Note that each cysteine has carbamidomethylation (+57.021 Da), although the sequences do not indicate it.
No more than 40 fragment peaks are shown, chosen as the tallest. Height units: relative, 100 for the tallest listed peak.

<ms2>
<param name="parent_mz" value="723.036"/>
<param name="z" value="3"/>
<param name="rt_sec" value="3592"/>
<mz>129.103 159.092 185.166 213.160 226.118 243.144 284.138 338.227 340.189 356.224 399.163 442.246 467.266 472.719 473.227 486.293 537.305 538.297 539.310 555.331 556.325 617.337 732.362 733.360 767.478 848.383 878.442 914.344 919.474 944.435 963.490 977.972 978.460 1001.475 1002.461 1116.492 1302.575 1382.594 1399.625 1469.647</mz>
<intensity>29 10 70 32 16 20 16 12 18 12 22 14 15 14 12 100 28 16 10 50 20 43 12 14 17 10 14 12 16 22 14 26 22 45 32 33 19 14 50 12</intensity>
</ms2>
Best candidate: LVAQNKLPWDGPDDMPLEK as its M+1 isotope
Confidence: 70%
Other candidates: LVAENKLPWDGPDDMPLEK (prob. 20%)
More than one peptide fits the precursor and some of the fragments.
Ion assignments (best match): 129.103 -> y1-18; 159.092 -> imm W; 185.166 -> a2; 213.160 -> b2; 243.144 -> internal NK; 284.138 -> internal PW; 340.189 -> internal PLE; 442.246 -> internal AQNK; 472.719 -> y8^2; 486.293 -> y4; 617.337 -> y5; 732.362 -> y6; 733.360 -> y6 13C; 767.478 -> b7; 944.435 -> y8; 1001.475 -> y9; 1116.492 -> y10; 1302.575 -> y11; 1382.594 -> y12-17; 1399.625 -> y12

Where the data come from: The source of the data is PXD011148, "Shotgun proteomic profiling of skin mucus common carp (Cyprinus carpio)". This sample is of Cyprinus carpio origin. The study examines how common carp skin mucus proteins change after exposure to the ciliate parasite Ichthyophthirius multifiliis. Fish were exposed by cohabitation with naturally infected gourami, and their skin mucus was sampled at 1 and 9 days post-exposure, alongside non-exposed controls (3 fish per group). Sample conditions: material: skin mucus; treatment: non-exposed control; group: non-exposed control. The peptides result from digestion with trypsin. The experiment used TripleTOF 5600 as its mass spectrometer.